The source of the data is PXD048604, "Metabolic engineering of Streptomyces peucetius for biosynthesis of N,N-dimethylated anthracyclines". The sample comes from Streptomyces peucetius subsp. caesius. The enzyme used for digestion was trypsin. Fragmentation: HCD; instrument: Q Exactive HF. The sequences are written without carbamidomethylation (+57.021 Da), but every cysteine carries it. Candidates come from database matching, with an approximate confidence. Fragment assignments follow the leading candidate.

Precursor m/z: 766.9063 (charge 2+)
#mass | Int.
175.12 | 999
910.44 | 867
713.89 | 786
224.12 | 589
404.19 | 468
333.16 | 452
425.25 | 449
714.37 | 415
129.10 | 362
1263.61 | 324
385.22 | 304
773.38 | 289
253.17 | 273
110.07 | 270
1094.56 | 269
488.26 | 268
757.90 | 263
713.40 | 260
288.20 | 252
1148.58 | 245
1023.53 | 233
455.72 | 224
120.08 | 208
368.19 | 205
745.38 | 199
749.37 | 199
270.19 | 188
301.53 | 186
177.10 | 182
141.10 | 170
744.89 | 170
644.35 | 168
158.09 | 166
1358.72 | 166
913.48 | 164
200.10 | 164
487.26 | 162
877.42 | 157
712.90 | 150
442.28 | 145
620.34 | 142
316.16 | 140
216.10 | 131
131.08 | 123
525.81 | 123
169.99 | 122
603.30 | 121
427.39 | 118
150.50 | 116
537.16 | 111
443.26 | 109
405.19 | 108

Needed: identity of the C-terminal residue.
Arginine, written R.

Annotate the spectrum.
{"y1-NH3+": 158.09, "y1+": 175.12, "int GTG": 216.10, "b2-NH3+": 253.17, "b2+": 270.19, "y3-NH3+": 316.16, "b3-NH3+": 368.19, "b3+": 385.22, "y6-NH3+": 603.30, "y6+": 620.34, "b7+": 713.40, "y7+": 749.37, "prec-H2O++": 757.90, "y9+": 877.42, "b9+": 913.48, "y12+": 1148.58, "y13+": 1263.61}

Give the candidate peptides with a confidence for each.
- LRDLGTGAESTVSAR, confident, 99%

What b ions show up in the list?
b2, b3, b7 and b9.

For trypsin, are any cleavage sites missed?
1 in total, after R2.

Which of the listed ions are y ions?
y1, y6, y7, y9, y12 and y13.